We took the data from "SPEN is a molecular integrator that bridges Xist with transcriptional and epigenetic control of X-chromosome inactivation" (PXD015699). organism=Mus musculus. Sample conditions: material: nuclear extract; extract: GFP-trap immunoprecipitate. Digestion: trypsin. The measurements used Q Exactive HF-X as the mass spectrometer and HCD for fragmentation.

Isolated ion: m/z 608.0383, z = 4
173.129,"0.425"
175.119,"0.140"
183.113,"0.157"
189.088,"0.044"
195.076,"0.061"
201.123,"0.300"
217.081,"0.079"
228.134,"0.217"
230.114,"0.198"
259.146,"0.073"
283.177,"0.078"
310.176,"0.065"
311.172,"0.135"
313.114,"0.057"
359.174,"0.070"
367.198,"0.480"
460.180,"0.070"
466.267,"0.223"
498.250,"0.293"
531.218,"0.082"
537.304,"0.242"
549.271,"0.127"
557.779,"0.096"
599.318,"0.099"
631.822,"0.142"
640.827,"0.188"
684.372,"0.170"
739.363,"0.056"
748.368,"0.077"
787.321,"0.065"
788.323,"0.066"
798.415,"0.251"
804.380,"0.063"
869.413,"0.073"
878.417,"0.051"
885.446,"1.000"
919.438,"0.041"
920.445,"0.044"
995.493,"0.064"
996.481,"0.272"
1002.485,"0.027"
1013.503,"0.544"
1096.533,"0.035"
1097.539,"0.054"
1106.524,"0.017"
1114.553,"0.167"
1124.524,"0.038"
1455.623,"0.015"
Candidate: GGLMVSEMESQPPSRGPGDGERR (confidence 0.90)
Mods: none
Error: +0.7 ppm
Explained intensity: 16%
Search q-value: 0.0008
Taxon: Mus musculus
Neutral mass: 2428.124 Da
Fragment annotation: 175.119 (y1), 259.146 (y4++), 640.827 (y12++), 748.368 (y14++), 878.417 (y16++), 228.134 (b3), 359.174 (b4), 631.822 (y12-H2O++), 739.363 (y14-H2O++), 804.380 (y15-NH3++), 869.413 (y16-H2O++)
Likely also present: VTQSNFAVGYK (2+), giving 201.123 (b2), 310.176 (y2), 367.198 (y3), 466.267 (y4), 537.304 (y5), 684.372 (y6), 798.415 (y7), 885.446 (y8), 1013.503 (y9), 1114.553 (y10)